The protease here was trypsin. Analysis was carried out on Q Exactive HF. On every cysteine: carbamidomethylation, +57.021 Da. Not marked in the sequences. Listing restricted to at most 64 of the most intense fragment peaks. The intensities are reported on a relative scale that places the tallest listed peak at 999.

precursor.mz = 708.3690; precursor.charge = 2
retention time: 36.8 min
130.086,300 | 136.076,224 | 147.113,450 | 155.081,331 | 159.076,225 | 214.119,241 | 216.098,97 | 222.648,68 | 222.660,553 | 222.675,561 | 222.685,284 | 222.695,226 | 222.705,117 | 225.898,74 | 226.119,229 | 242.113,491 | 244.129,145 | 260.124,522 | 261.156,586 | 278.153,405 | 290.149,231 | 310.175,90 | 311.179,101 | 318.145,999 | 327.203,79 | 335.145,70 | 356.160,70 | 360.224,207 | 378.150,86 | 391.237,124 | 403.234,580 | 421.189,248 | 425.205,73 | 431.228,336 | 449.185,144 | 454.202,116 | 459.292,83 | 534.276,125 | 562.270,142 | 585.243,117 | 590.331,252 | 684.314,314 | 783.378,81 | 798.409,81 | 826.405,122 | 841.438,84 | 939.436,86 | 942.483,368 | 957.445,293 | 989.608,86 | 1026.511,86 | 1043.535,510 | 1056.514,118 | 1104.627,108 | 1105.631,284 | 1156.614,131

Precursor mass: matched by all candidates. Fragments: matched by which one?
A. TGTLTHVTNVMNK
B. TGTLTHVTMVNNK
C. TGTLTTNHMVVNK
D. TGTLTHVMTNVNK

Candidate C: TGTLTTNHMVVNK.

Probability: 99%
Assignments:
mz,ion
130.086,y1-NH3
147.113,y1
159.076,b2
242.113,b3-H2O
244.129,y2-NH3
260.124,b3
261.156,y2
360.224,y3
454.202,TTNH internal
459.292,y4
590.331,y5
798.409,a8
826.405,b8
841.438,y7
939.436,b9-H2O
942.483,y8
957.445,b9
1026.511,y9-NH3
1043.535,y9
1056.514,b10
1156.614,y10